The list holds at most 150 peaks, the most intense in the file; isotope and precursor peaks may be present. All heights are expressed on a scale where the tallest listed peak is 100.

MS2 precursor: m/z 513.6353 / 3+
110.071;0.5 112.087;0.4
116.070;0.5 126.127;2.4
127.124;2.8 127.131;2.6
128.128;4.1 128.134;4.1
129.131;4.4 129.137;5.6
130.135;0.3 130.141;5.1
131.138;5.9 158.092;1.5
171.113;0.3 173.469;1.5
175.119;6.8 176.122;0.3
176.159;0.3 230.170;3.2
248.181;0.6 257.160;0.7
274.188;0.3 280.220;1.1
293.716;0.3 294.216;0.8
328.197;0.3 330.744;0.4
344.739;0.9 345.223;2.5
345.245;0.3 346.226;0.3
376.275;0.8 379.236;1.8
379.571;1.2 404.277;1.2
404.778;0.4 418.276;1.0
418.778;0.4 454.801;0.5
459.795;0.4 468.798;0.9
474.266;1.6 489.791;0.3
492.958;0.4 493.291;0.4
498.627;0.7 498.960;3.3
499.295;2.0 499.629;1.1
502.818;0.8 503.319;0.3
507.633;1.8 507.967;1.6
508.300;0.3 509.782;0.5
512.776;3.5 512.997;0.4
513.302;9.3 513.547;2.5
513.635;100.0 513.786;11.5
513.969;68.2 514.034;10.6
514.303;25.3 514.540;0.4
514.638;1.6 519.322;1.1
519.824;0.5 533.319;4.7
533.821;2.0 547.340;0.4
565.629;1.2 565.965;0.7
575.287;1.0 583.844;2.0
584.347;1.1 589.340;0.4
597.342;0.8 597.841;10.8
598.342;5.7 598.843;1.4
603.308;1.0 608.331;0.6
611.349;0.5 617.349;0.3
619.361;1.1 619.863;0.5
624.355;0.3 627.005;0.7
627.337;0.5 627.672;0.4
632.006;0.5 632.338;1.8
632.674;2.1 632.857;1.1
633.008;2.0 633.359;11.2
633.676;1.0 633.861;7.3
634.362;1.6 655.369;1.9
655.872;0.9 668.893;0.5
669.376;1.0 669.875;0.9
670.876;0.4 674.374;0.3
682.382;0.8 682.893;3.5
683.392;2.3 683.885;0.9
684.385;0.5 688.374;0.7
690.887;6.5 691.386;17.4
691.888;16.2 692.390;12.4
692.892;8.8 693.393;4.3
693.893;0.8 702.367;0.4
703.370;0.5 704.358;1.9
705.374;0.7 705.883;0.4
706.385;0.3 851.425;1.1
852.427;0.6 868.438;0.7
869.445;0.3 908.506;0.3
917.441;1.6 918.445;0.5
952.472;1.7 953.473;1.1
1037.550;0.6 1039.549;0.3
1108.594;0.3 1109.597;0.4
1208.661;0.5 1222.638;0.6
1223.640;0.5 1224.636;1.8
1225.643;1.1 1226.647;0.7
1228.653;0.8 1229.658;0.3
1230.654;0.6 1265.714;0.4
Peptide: (+229.16)-K(+229.16)TFTEEAVR, 99%
Monoisotopic mass: 1537.8870 Da; Mass error: -1.9 ppm; Share of listed intensity explained: 65%; Backbone bonds with an ion: 8 of 8; Observed mass: 1537.884 Da; Order taken from the database: none
What each peak is:
112.087	imm(R-NH3)
126.127	reporter
127.124	reporter
127.131	reporter
128.128	reporter
128.134	reporter
129.131	reporter
129.137	reporter
130.135	reporter
130.141	reporter
131.138	reporter
158.092	y1-NH3+
171.113	int. AV
175.119	y1+
176.122	y1+ M+1
230.170	cleaved tag
257.160	y2-NH3+
274.188	y2+
294.216	b1++
328.197	y3-NH3+
344.739	b2++
345.223	y3+
346.226	y3+ M+1
418.276	b3++
418.778	b3++ M+1
459.795	b4-H2O++
468.798	b4++
474.266	y4+
507.633	precursor-H2O+++
507.967	precursor-H2O+++ M+1
508.300	precursor-H2O+++ M+2
513.635	precursor+++
513.969	precursor+++ M+1
514.303	precursor+++ M+2
514.638	precursor+++ M+3
533.319	b5++
533.821	b5++ M+1
597.841	b6++
598.342	b6++ M+1
598.843	b6++ M+2
603.308	y5+
624.355	b7-H2O++
633.359	b7++
633.861	b7++ M+1
634.362	b7++ M+2
674.374	b8-NH3++
682.893	b8++
683.392	b8++ M+1
704.358	y6+
851.425	y7+
852.427	y7+ M+1
952.472	y8+
953.473	y8+ M+1
1265.714	b7+

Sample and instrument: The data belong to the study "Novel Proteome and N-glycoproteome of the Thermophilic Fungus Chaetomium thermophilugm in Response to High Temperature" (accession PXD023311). The biological source of the sample is Thermochaetoides thermophila. Recorded for this sample: strain: CGMCC 3.17990; material: mycelium; medium: CCM medium; time: 3 days growth; temperature: 30, 50 and 55 °C mixed in one TMT set; fraction: 4. Proteins were subjected to digestion with trypsin. Instrument = Q Exactive Plus; fragmentation = HCD.